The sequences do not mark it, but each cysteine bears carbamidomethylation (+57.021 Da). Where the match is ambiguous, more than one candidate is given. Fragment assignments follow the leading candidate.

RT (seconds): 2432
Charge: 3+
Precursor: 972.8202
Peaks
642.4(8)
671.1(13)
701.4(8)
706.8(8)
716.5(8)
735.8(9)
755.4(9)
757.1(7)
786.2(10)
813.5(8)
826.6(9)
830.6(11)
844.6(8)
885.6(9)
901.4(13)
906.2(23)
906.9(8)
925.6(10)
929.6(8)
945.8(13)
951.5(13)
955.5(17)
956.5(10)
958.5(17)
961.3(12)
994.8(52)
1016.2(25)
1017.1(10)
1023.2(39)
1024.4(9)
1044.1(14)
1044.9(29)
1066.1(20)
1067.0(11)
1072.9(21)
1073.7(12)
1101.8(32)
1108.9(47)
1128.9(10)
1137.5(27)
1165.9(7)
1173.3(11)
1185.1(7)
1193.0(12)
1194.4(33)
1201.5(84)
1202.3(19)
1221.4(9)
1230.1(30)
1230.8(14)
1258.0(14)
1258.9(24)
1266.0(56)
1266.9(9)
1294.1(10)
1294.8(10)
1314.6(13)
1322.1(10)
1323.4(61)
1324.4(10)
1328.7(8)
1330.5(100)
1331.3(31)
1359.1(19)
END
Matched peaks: 671.1 (y13^2+) | 1023.2 (y19^2+) | 1072.9 (y20^2+ +V) | 1201.5 (y22^2+ +QE) | 1294.1 (y24^2+ +EG) | 906.2 (y17^2+ or y25^3+) | 1230.1 (b23^2+ or y23^2+)
Best hit: SLEEGQEVSFEIVEGNRGPQASN(deam)VVKL
How sure: tentative, 45%
Other contenders: SLEEGQEVSFEIVEGN(deam)RGPQASNVVKL, doubtful, 25%; SLEEGQEVSFEIVEGNRGPQ(deam)ASNVVKL, doubtful, 20%
Localization is not certain.
From protein: Cold shock protein CspD (cspD, P51777)

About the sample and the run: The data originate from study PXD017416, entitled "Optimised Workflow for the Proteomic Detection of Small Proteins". Sample source (organism): Bacillus subtilis subsp. subtilis str. 168. Conditions of this sample: strain: 168 trp+; material: cells (intracellular proteins); extract: Lys-C digest; method: LTQ Orbitrap Elite, CID. Frag. method: CID. Expect fragment mass errors of up to 0.5 m/z.